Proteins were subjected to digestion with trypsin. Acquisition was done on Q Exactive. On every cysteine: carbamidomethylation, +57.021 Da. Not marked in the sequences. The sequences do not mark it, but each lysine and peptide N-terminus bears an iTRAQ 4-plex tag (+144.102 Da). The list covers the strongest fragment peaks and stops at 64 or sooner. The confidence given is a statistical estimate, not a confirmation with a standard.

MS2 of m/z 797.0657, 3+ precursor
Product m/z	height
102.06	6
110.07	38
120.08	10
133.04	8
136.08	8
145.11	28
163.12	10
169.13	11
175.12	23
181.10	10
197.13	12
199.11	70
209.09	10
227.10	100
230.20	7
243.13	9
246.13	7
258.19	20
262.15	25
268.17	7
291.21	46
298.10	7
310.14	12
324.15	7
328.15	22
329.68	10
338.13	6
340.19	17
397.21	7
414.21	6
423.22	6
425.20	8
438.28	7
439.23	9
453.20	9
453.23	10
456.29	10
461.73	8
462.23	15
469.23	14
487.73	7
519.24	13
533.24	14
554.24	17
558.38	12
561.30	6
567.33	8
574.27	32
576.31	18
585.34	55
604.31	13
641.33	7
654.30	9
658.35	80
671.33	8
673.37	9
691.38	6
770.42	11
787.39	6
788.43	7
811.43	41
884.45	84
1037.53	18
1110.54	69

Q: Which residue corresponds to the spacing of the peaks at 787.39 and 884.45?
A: Measured gap 97.06 versus residue mass 97.05: a match to proline (P).

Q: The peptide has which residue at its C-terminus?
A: Arginine, R.

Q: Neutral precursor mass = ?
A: The value is 2388.175 Da, the product of (m/z − 1.00728) and 3.

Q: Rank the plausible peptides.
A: LPTEPEPELEPEPEPVAESR
Match probability: 0.99
Runners-up: nothing close

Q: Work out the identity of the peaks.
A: 102.06 -> Imm-E, 145.11 -> tag ion, 169.13 -> int(PV-CO), 175.12 -> y1, 181.10 -> int(PT-H2O), 197.13 -> int(PV), 199.11 -> int(PT), 209.09 -> int(EP-H2O), 227.10 -> int(EP), 230.20 -> a1, 243.13 -> int(EL), 258.19 -> b1, 262.15 -> y2, 268.17 -> int(PVA), 310.14 -> int(PTE-H2O), 324.15 -> int(PEP), 328.15 -> int(PTE), 329.68 -> y6++, 340.19 -> int(PEL), 397.21 -> int(EPVA), 423.22 -> int(PEPV), 425.20 -> int(PTEP), 438.28 -> b3-H2O, 453.20 -> int(EPEP), 456.29 -> b3, 462.23 -> y4, 469.23 -> int(EPEL), 554.24 -> int(PTEPE), 561.30 -> y5, 567.33 -> b4-H2O, 585.34 -> b4, 641.33 -> y6-NH3, 658.35 -> y6, 787.39 -> y7, 811.43 -> b6, 884.45 -> y8, 1037.53 -> b8, 1110.54 -> y10